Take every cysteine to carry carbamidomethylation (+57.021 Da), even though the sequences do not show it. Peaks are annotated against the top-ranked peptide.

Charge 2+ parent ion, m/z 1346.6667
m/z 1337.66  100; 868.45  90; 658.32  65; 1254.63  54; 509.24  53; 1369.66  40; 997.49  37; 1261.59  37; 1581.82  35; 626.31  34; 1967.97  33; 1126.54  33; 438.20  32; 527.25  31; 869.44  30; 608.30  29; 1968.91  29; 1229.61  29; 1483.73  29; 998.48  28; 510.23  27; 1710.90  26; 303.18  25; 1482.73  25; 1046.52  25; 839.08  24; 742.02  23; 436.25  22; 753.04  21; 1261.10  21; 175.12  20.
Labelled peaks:
175.12	y1
303.18	y2
438.20	b4-H2O
509.24	b5-H2O
510.23	b5-NH3
527.25	b5
608.30	b6-H2O
626.31	b6
658.32	y5
868.45	y7
997.49	y8
1126.54	y9
1254.63	y10
1337.66	precursor-H2O(2+)
1369.66	y11
1482.73	y12
1483.73	y12 isotope
1581.82	y13
1967.97	y16
Likeliest peptide: EPTQAVVEEQVLDKEEPLPEEQR
Confidence: almost certain
Elemental formula: C115H186N30O44; Calculated monoisotopic mass: 2691.3239 Da; Error: -1.9 ppm; Explained intensity: 72%; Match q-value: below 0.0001; Stretches of unproven order: E1-A5, E8-Q10, P17-L18, P19-E21

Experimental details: The specimen is from Homo sapiens. Recorded for this sample: material: retinal pigment epithelium, organelle-enriched fraction; clinical group: early AMD (Minnesota Grading System stage 2). enzyme=trypsin. The data come from Orbitrap Fusion Lumos.